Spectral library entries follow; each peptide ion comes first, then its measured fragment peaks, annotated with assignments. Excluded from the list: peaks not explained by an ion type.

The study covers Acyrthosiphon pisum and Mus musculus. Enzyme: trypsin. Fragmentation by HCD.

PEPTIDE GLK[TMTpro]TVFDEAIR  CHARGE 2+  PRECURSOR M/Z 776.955
120.081: 7% imm(F)
158.092: 7% y1-NH3
175.119: 46% y1
271.177: 7% y2-NH3
288.203: 4% y2
305.214: 9% cleaved tag
359.240: 25% y3
470.273: 5% y4-H2O
488.283: 100% y4
586.282: 4% y5-NH3
603.310: 8% y5
603.415: 15% b3
686.452: 4% b4-H2O
691.902: 10% y9^2+
704.463: 11% b4
750.378: 9% y6
767.949: 7% p-H2O^2+
803.532: 11% b5
849.447: 10% y7
950.494: 17% y8
950.599: 4% b6
1065.628: 24% b7
1194.672: 9% b8
1265.708: 8% b9
Conf.: confident, 99%

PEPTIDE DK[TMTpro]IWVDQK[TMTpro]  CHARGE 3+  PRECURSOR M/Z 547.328
159.092: 100% imm(W)
187.107: 2% int(VD-CO)
215.103: 2% int(VD)
244.093: 2% int(DQ)
258.160: 10% int(WV-CO)
272.175: 2% int(IW-CO)
281.679: 3% y2-NH3^2+
286.155: 2% int(WV)
300.170: 3% int(IW)
305.214: 13% cleaved tag
401.183: 2% int(WVD)
424.254: 6% b4^2+
451.320: 31% y1
520.342: 5% a2
561.370: 3% y2-H2O
562.352: 13% y2-NH3
579.378: 19% y2
633.425: 17% a3
643.410: 2% b3-H2O
661.420: 79% b3
676.395: 3% y3-H2O
677.379: 3% y3-NH3
694.405: 46% y3
793.474: 20% y4
819.504: 5% a4
847.500: 9% b4
979.553: 3% y5
Conf.: confident, 99%